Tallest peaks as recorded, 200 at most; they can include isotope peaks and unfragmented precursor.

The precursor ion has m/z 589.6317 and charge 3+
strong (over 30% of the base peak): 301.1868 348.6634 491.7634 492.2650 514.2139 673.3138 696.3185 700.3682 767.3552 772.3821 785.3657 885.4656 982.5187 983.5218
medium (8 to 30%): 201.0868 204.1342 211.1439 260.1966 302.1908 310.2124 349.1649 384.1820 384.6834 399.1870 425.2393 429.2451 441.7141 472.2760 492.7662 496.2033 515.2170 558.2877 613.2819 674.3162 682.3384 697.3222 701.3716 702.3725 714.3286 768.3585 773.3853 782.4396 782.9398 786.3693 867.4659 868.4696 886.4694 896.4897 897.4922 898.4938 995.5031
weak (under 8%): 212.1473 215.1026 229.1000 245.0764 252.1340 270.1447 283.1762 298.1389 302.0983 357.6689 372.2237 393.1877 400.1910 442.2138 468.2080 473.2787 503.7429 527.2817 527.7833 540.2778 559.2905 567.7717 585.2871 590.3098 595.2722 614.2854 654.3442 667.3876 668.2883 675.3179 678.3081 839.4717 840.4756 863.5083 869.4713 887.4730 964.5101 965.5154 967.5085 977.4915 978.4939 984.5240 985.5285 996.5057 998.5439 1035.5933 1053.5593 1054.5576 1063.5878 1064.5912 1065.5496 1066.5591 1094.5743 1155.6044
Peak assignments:
ion	m/z
y2 +GK	204.13
y3 +P	301.19
y4 +A	372.22
y5 +G	429.25
y6 +E	558.29
y7 +D	673.31
y8 +V	772.38
y9 +L	885.47
y10 +P	982.52
y10++	491.76
y11 +A	1053.56
y11++	527.28
b3 +PTA	270.14
b4 +E	399.19
b5 +D	514.21
b6 +V	613.28
b7 +T	714.33
b8 +A	785.37
b10 +PL	995.50
b11 +V	1094.57
y3-H2O	283.18
y6-H2O	540.28
y10-H2O	964.51
b3-H2O	252.13
b5-H2O	496.20
b6-H2O	595.27
b7-H2O	696.32
b8-H2O	767.36
b10-H2O	977.49
a6	585.29
a10	967.51
AE internal	201.09
PL internal	211.14
DV internal	215.10
ED internal	245.08
DEG internal	302.10
PLV internal	310.21
PLVD internal	425.24
PL internal iso1	212.15
y3 iso1	302.19
b4 iso1	400.19
y10++ iso1	492.27
y10++ iso2	492.77
b5 iso1	515.22
y11++ iso1	527.78
y6 iso1	559.29
b6 iso1	614.29
y7 iso1	674.32
y7 iso2	675.32
b7-H2O iso1	697.32
b8-H2O iso1	768.36
y8 iso1	773.39
b8 iso1	786.37
y9 iso1	886.47
y9 iso2	887.47
y10-H2O iso1	965.52
b10-H2O iso1	978.49
y10 iso1	983.52
y10 iso2	984.52
y10 iso3	985.53
b10 iso1	996.51
y11 iso1	1054.56
Putative peptide: PTAEDVTAPLVDEGAPGK [confident]
Modified residues: none | Precursor mass error: -0.1 ppm | Intensity explained: 74% | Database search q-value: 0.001 | From protein: Microtubule-associated protein tau (MAPT, P10636) | Location: 70-87 | Organism: Homo sapiens | Order not shown by the fragments: P1-A3, G17-K18

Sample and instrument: organism=Homo sapiens. Conditions of this sample: material: recombinant tau protein; treatment: GSK3β in vitro phosphorylation; tau isoform: 2N4R. Proteins were subjected to digestion with trypsin. Spectra were acquired by HCD fragmentation; the instrument was Orbitrap Exploris 480.